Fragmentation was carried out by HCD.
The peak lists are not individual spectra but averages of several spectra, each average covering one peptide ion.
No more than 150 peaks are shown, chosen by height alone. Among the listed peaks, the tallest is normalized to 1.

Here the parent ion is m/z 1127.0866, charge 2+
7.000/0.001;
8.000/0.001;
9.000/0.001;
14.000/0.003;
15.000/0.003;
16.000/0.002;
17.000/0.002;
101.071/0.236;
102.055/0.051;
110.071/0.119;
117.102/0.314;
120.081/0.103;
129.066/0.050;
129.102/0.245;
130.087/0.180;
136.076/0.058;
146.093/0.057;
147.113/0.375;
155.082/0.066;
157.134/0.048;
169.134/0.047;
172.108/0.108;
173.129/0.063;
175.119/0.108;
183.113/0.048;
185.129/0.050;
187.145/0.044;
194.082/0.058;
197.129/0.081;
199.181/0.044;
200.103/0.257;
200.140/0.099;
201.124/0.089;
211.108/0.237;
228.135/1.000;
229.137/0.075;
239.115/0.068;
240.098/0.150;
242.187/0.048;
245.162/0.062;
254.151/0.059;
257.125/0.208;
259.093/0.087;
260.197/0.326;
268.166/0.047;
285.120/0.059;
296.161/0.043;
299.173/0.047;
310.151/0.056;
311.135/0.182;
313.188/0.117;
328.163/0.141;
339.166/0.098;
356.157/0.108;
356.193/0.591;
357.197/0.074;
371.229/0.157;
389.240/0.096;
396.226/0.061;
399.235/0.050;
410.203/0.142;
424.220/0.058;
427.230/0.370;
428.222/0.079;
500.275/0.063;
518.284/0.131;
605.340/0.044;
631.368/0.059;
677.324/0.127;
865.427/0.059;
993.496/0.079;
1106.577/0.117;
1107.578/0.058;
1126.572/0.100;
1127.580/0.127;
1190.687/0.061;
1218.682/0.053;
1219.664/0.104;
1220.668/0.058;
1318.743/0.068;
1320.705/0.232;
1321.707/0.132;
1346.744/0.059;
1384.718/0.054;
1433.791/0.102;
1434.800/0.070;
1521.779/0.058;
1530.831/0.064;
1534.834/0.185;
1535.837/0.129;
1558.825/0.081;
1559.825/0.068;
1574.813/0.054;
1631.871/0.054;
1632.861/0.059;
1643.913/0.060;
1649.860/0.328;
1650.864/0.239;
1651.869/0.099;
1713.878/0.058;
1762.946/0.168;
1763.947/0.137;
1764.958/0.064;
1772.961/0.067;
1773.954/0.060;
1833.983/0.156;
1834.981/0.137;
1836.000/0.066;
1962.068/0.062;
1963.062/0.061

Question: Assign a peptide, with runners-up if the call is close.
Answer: VQQAIDTITLLQM[Oxidation]EIEELK, carrying a sodium ion in place of a proton (+21.982 Da) at an undetermined site (99%)

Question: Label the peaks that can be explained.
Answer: b2 (228.135), b3 (356.193), y1 (147.113), b4 (427.230), y14-CH4SO (1649.860), y2 (260.197), internal-QA (200.103), y1-H2O (129.102), y14-CH4SO iso1 (1650.864), b2-NH3 (211.108), immonium Q (101.071), internal-QQ (257.125), y1-NH3 (130.087), y15-CH4SO (1762.946), y3-H2O (371.229), y16-CH4SO (1833.983), b4-NH3 (410.203), internal-QQA (328.163), y15-CH4SO iso1 (1763.947), y16-CH4SO iso1 (1834.981), y4 (518.284), b6 (677.324), internal-QAI (313.188), internal-QA-CO (172.108), a2 (200.140), y14-CH4SO iso2 (1651.869), b3-NH3 (339.166), y3 (389.240), internal-EE (259.093), b14-CH4SO (1558.825), b2 iso1 (229.137), b3 iso1 (357.197), b14-CH4SO iso1 (1559.825), y16-CH4SO iso2 (1836.000), y15-CH4SO iso2 (1764.958), y4-H2O (500.275), y17-CH4SO (1962.068), y17-CH4SO iso1 (1963.062), a11 (1190.687), y5 (631.368), b11 (1218.682), immonium E (102.055), internal-AI (185.129), a4 (399.235), y2-H2O (242.187), internal-AI-CO (157.134)

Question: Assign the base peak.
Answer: The peak at m/z 228.135 comes from b2, that is, the first 2 residues (VQ), charge 1+.

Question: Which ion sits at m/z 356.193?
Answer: m/z 356.193: b3, the first 3 residues (VQQ), charge 1+.

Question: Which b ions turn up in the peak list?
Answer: b2, b3, b4, b6 and b11.

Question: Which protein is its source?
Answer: Cell division protein ZapB (zapB, P0AF36), residues 15 to 33.